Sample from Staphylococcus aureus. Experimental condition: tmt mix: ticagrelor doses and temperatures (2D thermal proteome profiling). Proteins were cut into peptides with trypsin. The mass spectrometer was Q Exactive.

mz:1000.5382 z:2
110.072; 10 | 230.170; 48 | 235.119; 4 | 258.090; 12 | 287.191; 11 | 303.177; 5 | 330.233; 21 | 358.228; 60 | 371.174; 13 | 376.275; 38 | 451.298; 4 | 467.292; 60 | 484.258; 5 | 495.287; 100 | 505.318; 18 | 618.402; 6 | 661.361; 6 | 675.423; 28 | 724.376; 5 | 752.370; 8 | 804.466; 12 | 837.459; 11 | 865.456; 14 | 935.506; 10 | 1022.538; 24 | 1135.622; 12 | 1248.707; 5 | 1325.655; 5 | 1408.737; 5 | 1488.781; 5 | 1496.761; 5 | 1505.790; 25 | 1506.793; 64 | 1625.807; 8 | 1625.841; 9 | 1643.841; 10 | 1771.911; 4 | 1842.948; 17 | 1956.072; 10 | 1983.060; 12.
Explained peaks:
b(3)	495.287
a(3)	467.292
b(2)	358.228
tag ion	230.170
y(1)	376.275
y(4)	675.423
y(11)	1505.790
y(7)	1022.538
a(2)	330.233
y(2)	505.318
b(6)	865.456
int PC(+57.02)I	371.174
int PC(+57.02)	258.090
y(5)	804.466
y(8)	1135.622
a(6)	837.459
b(1)	287.191
immonium H	110.072
y(6)	935.506
b(5)	752.370
y(12)-NH3	1625.807
y(3)	618.402
b(10)	1325.655
a(5)	724.376
y(9)	1248.707
int PC(+57.02)II	484.258
y(10)	1408.737
int HP	235.119
Best hit: (+229.16)-GAHPC(+57.02)IISMEGLEK(+229.16) [secure, 99%]
Modified residues: a TMT 6/10/11-plex tag on the N-terminus, carbamidomethylation on C5 and a TMT 6/10/11-plex tag on K14
Formula: C81[13C]8H148N20[15N]2O25S2
Precursor error: -0.9 ppm
Explained intensity: 79%
Protein: Glutamine--fructose-6-phosphate aminotransferase [isomerizing] (glmS, P64227)
Residues: 537-550
Protein's organism: Staphylococcus aureus
Neutral mass: 1999.062 Da
Order taken from the database: none